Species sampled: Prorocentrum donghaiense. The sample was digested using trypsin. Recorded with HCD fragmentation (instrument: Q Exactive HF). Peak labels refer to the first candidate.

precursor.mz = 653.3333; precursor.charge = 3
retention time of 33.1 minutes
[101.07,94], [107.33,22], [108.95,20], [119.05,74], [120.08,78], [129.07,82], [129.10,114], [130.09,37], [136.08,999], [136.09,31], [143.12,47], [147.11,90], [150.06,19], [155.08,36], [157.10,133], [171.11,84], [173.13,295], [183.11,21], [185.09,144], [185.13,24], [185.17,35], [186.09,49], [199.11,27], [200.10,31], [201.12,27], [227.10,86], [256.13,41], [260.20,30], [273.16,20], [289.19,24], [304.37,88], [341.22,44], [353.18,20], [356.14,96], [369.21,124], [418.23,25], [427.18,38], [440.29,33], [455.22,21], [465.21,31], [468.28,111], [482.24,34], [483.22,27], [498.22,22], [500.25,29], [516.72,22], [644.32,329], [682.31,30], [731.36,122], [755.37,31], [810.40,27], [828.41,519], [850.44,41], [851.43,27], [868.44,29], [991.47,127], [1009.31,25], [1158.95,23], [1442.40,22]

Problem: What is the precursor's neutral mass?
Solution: The expression (m/z − 1.00728) × 3 evaluates to 1956.978 Da.

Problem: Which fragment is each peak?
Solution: 147.11 = y1 | 289.19 = y3 | 418.23 = y4 | 644.32 = y6 | 731.36 = y7 | 828.41 = y8 | 991.47 = y9 | 129.07 = b2 | 200.10 = b3 | 500.25 = b6 | 755.37 = b9 | 129.10 = y1-18 | 130.09 = y1-17 | 201.12 = y2-17 | 810.40 = y8-18 | 482.24 = b6-18 | 483.22 = b6-17 | 850.44 = b10-18 | 851.43 = b10-17 | 101.07 = a2 | 143.12 = internal-GL-28 | 157.10 = internal-PS-28 | 171.11 = internal-GL | 185.09 = internal-PS | 186.09 = internal-AN | 199.11 = internal-PT | 227.10 = internal-PE | 256.13 = internal-PTG | 356.14 = internal-PEE | 369.21 = internal-PTGL | 427.18 = internal-PEEA | 468.28 = internal-PTGLV | 498.22 = internal-PEEAA | 136.08 = Imm-Y

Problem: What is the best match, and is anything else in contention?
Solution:
1. GAANSVPTGLVYPSPEEAAK | 0.99

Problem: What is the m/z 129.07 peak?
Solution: m/z 129.07 is labelled b2, which refers to the first 2 residues (GA), charge 1+.

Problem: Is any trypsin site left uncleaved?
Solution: No site was missed.